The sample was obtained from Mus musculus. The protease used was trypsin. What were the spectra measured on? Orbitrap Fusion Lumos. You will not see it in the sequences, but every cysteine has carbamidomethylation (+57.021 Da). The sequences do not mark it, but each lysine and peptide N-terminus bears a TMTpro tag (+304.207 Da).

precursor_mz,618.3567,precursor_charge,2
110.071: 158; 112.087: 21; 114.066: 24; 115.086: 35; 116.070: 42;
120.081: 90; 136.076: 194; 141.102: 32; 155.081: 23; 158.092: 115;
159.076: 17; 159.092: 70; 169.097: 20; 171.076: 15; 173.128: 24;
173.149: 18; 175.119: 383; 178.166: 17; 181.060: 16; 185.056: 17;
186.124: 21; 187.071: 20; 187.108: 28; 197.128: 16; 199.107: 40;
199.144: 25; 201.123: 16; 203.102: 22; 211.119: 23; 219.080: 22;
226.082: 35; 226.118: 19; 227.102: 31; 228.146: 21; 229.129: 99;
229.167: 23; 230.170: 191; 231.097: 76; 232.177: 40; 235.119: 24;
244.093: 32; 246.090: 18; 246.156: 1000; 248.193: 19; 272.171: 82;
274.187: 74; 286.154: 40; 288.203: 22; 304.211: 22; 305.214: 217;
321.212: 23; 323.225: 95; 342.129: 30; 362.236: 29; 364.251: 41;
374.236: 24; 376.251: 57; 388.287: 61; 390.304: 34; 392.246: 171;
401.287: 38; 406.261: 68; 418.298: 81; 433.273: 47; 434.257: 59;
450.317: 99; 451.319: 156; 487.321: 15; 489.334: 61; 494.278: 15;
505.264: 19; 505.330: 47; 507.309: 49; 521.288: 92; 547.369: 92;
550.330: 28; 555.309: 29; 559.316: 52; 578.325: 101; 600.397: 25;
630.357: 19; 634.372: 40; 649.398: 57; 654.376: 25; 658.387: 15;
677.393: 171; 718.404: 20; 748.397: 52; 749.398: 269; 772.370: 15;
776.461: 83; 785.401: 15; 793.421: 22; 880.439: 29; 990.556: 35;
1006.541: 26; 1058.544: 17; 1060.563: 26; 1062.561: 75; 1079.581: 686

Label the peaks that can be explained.
ion	m/z
Imm-R-NH3	112.087
y1-NH3	158.092
Imm-W	159.092
y1	175.119
y2-H2O	228.146
y2-NH3	229.129
y2	246.156
cleaved tag	305.214
a1	364.251
b1	392.246
a2	550.330
y5	559.316
b2	578.325
a3	649.398
y6	658.387
b3	677.393
b4	776.461
b6	990.556

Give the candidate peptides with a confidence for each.
SWVVVDAR
Certainty: almost certain, 98%

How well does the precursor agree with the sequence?
From the calculated m/z, 618.3570, an error of -0.5 ppm follows.

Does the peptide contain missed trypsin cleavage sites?
Missed cleavages: none.

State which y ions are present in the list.
y1, y2, y5 and y6.

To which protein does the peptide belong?
X-ray repair cross-complementing protein 5 (Xrcc5, P27641), residues 275 to 282.